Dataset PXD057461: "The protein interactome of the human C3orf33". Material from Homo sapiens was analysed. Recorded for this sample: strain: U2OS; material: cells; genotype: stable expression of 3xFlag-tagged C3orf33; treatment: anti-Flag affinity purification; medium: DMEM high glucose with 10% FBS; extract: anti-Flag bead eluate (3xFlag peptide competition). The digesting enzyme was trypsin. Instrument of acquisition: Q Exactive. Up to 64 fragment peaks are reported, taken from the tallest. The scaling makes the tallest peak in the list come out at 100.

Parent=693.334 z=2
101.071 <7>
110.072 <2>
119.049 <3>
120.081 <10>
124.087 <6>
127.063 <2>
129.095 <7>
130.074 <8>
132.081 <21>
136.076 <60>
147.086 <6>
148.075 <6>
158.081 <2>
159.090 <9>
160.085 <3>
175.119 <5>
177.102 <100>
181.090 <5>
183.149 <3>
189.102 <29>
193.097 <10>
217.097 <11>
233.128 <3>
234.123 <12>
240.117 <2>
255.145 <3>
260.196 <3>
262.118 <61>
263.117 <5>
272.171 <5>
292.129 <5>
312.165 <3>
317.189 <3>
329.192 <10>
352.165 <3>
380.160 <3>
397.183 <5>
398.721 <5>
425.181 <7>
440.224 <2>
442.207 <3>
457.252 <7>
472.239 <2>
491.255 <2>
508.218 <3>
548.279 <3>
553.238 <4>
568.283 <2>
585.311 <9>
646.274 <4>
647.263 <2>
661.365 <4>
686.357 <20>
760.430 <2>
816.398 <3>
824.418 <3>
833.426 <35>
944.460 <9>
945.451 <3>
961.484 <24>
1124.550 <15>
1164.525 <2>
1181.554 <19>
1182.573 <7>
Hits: {"[Carbamidomethyl]-FGYQFTQQGPR": "75%"}
Measured neutral mass: 1384.653 Da
Annotation: imm Q = 101.07; imm F = 120.08; imm Y = 136.08; y1 = 175.12; a1 = 177.10; a2 = 234.12; y2-NH3 = 255.15; b2 = 262.12; y2 = 272.17; int. YQ = 292.13; y3-NH3 = 312.17; y3 = 329.19; a3 = 397.18; b3 = 425.18; y4-NH3 = 440.22; y4 = 457.25; y8-H2O^2 = 472.24; b4 = 553.24; y5-NH3 = 568.28; y5 = 585.31; y6 = 686.36; y7-NH3 = 816.40; y7 = 833.43; y8-NH3 = 944.46; y8 = 961.48; y9 = 1124.55